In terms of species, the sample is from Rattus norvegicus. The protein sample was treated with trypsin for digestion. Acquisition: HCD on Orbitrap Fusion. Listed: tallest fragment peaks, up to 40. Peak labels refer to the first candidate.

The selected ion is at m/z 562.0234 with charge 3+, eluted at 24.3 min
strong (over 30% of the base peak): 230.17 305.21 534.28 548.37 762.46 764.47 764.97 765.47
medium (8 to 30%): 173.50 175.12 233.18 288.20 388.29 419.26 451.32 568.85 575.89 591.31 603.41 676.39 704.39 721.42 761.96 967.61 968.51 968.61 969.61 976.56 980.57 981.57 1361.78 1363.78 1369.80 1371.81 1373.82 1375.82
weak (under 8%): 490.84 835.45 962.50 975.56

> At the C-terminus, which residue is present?
Lysine [K].

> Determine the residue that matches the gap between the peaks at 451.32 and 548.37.
The gap equals 97.05 and corresponds to proline (P), which has a residue mass of 97.05.

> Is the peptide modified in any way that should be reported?
Reportable modification: yes; a TMTpro tag on the N-terminus, a TMTpro tag on K5 and a TMTpro tag on K7.

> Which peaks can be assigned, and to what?
mz,ion
548.37,y2
534.28,b2
305.21,tag ion
451.32,y1
575.89,y5²⁺
568.85,b5²⁺
704.39,b4
419.26,b1
676.39,a4
603.41,internal GLK[+304.2071]
591.31,b3
490.84,y3²⁺

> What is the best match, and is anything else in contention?
[+304.2071]-NDGLK[+304.2071]PK[+304.2071] (almost certain)